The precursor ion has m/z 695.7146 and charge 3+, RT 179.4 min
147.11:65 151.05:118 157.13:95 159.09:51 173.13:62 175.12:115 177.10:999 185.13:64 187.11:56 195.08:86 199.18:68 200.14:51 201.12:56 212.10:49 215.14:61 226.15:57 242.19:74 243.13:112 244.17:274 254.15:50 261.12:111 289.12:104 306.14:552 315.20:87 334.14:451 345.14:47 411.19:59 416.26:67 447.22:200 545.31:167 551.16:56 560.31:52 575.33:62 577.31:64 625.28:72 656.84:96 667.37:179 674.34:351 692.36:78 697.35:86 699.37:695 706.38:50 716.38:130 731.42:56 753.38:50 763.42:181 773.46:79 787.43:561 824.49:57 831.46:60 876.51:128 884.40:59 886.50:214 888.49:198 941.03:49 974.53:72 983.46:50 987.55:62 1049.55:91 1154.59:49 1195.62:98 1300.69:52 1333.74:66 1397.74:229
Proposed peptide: (cam)-FELIKPPTDVDVVM(ox)IAPK
Probability correct: 80%
Alternative assignments: FE(cam)LIKPPTDVDVVM(ox)IAPK (confidence 5%)
Localization is not certain.
Matched peaks for the first candidate: {"y1": 147.11, "internal IA-CO": 157.13, "a1": 177.10, "internal IA": 185.13, "internal EL-CO": 215.14, "y2-H2O": 226.15, "internal IK": 242.19, "internal EL": 243.13, "y2": 244.17, "a2": 306.14, "y3": 315.20, "b2": 334.14, "internal PPTD": 411.19, "b3": 447.22, "b4": 560.31, "y5": 575.33, "b11++": 656.84, "y13-CH4SO++": 667.37, "y13++": 699.37, "b12++": 706.38, "y14-CH4SO++": 731.42, "y14++": 763.42, "y7": 773.46, "y8-CH4SO": 824.49, "y16++": 876.51, "y8": 888.49, "y17++": 941.03, "y9": 987.55, "y12": 1300.69, "y13-CH4SO": 1333.74, "y13": 1397.74}

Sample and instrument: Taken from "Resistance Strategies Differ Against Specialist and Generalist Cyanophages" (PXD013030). The sample: organism: Synechococcus; treatment: cyanophage infection. For digestion, trypsin was used. Measured on Q Exactive (HCD).